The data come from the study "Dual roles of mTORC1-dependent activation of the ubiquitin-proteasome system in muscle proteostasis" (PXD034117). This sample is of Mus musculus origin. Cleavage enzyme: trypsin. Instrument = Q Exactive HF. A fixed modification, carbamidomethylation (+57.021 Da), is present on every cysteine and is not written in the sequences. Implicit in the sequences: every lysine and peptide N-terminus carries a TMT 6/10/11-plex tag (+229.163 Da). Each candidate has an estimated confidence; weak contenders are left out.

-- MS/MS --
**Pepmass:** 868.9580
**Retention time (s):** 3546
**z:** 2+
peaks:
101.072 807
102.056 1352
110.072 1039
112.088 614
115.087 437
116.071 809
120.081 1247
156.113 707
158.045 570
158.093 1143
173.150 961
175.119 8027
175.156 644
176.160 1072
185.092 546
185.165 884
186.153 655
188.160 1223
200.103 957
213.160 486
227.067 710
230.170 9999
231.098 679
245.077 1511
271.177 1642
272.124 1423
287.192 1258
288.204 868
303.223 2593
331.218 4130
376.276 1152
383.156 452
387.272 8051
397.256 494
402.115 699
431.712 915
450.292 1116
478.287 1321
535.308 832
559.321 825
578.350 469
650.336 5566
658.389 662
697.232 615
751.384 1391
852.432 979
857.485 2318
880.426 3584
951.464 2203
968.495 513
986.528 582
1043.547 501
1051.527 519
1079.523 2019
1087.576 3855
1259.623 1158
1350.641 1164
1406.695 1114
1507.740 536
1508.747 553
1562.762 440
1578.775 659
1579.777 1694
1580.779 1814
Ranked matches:
1) TFGDTEAQVGDVLR	99%
PTMs: only the fixed ones
Formula: C72[13C]4H122N19[15N]O26
Precursor error: +4.1 ppm
Share of listed intensity explained: 76%
Backbone bonds with an ion: 12 of 13
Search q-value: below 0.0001
Taxon: Mus musculus
Measured neutral mass: 1735.901 Da
Fragment matches: 175.119 [y1]; 288.204 [y2]; 387.272 [y3]; 559.321 [y5]; 658.389 [y6]; 857.485 [y8]; 986.528 [y9]; 1087.576 [y10]; 1259.623 [y12]; 1406.695 [y13]; 331.218 [b1]; 478.287 [b2]; 535.308 [b3]; 650.336 [b4]; 751.384 [b5]; 880.426 [b6]; 951.464 [b7]; 1079.523 [b8]; 1350.641 [b11]; 158.093 [y1-17]; 271.177 [y2-17]; 303.223 [a1]; 450.292 [a2]; 852.432 [a6]; 1051.527 [a8]; 185.165 [int VL-28]; 200.103 [int AQ]; 213.160 [int VL]; 231.098 [int TE]; 272.124 [int VGD]; 101.072 [Q immonium]; 102.056 [E immonium]; 112.088 [R-17 immonium]; 120.081 [F immonium]; 230.170 [intact tag]